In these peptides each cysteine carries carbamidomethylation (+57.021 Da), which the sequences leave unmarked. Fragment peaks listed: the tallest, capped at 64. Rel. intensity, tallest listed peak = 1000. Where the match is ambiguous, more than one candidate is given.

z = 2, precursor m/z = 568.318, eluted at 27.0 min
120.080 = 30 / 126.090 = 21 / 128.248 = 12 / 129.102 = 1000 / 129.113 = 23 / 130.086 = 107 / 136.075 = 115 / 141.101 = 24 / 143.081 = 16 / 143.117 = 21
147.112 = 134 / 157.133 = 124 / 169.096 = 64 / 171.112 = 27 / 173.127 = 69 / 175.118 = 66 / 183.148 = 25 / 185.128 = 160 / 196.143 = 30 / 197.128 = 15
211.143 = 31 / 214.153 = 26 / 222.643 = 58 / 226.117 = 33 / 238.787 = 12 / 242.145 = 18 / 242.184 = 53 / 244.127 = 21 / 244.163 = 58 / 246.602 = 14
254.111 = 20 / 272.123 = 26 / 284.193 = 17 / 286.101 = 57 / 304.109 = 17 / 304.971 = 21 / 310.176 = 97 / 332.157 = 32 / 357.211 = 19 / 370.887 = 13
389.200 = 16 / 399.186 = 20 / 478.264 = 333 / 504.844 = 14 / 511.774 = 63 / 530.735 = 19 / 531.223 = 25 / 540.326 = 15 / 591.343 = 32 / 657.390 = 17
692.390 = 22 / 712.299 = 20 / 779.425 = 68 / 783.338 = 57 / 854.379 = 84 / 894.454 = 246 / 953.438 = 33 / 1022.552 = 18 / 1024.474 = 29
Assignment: IKDSTLPAYK
Match confidence: 99%
Chemical formula: C52H86N12O16
Monoisotopic mass: 1134.6285 Da
Source protein: Large ribosomal subunit protein uL3m (Mrpl3, Q99N95)
Protein positions: 299-308
Precursor neutral mass: 1134.621 Da
Order taken from the database: P7-A8
Marked peaks: 129.102 y1-18, 478.264 y4, 894.454 y8, 147.112 y1, 136.075 imm(Y), 130.086 y1-17, 310.176 y2, 779.425 y7, 511.774 y9^2, 242.184 b2, 591.343 y5, 332.157 internal-PAY, 692.390 y6, 357.211 b3, 1022.552 y9
Likely interfering peptide: IAVAAQNCYK, charge 2, m/z 569.29; its peaks: 185.128 b2, 284.193 b3, 712.299 y5, 783.338 y6, 854.379 y7

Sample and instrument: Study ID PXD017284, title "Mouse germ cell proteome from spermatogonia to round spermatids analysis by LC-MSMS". The specimen is from Mus musculus. Sample conditions: material: male germ cells; fraction: fraction 3. The proteins underwent trypsin digestion. Recorded with HCD fragmentation (instrument: Q Exactive HF).